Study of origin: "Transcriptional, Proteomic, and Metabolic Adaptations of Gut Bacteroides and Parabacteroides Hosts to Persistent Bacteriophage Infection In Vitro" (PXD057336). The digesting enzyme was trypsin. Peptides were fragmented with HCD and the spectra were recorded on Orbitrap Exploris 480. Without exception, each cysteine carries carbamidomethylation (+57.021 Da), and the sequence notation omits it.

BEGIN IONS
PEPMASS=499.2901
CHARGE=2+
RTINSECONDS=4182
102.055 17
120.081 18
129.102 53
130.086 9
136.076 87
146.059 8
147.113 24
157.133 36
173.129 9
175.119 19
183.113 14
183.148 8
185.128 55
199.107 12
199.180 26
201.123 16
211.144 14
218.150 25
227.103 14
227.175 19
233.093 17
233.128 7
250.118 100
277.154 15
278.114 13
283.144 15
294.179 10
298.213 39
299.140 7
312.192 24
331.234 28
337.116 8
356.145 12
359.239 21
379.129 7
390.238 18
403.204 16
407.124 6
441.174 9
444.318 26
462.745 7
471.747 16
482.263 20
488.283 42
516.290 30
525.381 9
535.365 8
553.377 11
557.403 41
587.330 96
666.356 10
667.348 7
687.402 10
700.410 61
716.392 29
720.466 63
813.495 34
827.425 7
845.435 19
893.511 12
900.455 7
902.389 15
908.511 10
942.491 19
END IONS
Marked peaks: y1 = 147.11, y2 = 218.15, y3 = 331.23, y4 = 444.32, y5 = 557.40, y6 = 720.47, b2 = 278.11, b3 = 441.17, b5 = 667.35, y1-H2O = 129.10, y1-NH3 = 130.09, y2-NH3 = 201.12, a2 = 250.12, internal IIA = 298.21, internal YLI = 390.24, immonium Y = 136.08
First choice: NYYLIIAK
Est. probability: 75%
Next best: NYYLLIAK, probability 25%
The sequence fits with Ile and with Leu.
Measured neutral mass: 996.566 Da
Probably mixed in: KIPLTPEEVEALR, charge 3, m/z 498.96; its peaks: y1 = 175.12, y3 = 359.24, y4 = 488.28, y6 = 716.39, y7 = 845.44, b8 = 908.51, y8 = 942.49